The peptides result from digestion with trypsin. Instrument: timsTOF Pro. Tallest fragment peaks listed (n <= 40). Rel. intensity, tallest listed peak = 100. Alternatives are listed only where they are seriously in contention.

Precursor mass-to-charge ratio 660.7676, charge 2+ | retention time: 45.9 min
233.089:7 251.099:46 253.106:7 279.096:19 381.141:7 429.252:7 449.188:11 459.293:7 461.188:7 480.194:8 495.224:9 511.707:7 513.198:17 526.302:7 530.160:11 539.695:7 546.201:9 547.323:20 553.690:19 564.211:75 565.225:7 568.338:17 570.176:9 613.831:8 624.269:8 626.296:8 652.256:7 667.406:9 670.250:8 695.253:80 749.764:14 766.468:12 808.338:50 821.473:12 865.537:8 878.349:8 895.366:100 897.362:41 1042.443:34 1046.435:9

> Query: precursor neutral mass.
1319.521 Da [(m/z − 1.00728) × 2].

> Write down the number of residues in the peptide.
Its length is 10 residues.

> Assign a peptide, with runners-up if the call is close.
DYFSLMDC[+57.0215]NR - 0.99

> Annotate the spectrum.
251.099 -> a2 | 279.096 -> b2 | 449.188 -> y3 | 513.198 -> b4 | 546.201 -> y4-H2O | 564.211 -> y4 | 652.256 -> parent-NH3++ | 695.253 -> y5 | 808.338 -> y6 | 878.349 -> y7-NH3 | 895.366 -> y7 | 1042.443 -> y8

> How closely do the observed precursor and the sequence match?
Taking 660.7710 as the calculated m/z, the error equals -5.2 ppm.

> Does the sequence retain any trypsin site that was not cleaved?
Zero.

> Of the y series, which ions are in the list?
y3, y4, y5, y6, y7 and y8.